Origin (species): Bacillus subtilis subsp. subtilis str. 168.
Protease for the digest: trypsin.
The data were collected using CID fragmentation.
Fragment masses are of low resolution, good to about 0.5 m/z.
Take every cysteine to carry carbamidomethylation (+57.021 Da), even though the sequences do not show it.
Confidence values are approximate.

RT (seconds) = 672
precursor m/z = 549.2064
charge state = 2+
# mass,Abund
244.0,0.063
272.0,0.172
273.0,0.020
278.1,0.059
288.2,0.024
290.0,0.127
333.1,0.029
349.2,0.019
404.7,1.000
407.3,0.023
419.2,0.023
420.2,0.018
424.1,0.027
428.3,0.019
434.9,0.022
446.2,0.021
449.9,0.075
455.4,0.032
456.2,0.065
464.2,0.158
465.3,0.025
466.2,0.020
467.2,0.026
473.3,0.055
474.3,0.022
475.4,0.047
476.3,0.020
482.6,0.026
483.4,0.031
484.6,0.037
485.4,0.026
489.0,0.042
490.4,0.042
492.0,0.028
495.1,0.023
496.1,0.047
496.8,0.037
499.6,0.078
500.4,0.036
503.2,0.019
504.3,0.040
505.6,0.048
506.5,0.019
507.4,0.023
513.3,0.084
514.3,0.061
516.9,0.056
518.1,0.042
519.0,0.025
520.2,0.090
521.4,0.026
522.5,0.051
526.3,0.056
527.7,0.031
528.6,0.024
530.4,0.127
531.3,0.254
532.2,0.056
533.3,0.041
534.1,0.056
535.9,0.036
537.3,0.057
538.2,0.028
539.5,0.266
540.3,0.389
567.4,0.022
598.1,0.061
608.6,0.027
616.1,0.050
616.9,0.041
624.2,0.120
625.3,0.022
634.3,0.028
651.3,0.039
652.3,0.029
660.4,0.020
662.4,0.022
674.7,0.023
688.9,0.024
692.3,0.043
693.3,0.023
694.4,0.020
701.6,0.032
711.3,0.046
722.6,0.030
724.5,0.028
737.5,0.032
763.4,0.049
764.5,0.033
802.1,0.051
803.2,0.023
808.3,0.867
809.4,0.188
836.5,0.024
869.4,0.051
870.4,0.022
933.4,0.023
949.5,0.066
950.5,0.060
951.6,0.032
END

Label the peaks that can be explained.
y2 +MK at 278.1, y3 +E at 407.3, y4 +G at 464.2, y5 +C at 624.2, y6 +S at 711.3, y7 +P at 808.3, y7++ at 404.7, b2 +EC at 290.0, b2-H2O at 272.0, b5-H2O at 616.1, precursor-H2O++ at 540.3, y4 isotope at 465.3, y5 isotope at 625.3, y7 isotope at 809.4

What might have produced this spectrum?
ECPSCGEMK, 0.99